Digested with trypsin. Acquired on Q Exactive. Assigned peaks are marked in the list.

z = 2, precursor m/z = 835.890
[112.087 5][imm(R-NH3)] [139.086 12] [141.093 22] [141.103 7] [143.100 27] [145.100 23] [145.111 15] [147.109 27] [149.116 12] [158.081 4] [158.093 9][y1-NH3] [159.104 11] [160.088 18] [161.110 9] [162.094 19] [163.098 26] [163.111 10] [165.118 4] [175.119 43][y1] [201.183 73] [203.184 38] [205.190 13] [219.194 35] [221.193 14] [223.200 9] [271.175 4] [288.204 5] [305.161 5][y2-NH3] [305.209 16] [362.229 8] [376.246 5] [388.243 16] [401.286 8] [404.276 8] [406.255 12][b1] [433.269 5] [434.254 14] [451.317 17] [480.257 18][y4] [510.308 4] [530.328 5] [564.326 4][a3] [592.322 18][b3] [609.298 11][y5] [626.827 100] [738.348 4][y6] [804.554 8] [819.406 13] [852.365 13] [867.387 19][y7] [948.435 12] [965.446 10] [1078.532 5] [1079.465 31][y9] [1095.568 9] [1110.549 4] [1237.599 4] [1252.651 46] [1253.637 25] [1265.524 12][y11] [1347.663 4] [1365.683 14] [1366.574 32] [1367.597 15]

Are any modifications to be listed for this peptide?
Yes, it carries an iTRAQ 8-plex tag on the N-terminus.

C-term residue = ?
The residue is arginine (R).

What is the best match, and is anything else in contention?
(itraq8)-TGEPDEEEGTFR, 99%

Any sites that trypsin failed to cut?
It has none.

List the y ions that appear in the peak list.
y1, y4, y5, y6, y7, y9 and y11.

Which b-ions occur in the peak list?
b1 and b3.

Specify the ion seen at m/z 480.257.
Assignment for m/z 480.257: y4, i.e. the last 4 residues (GTFR), charge 1+.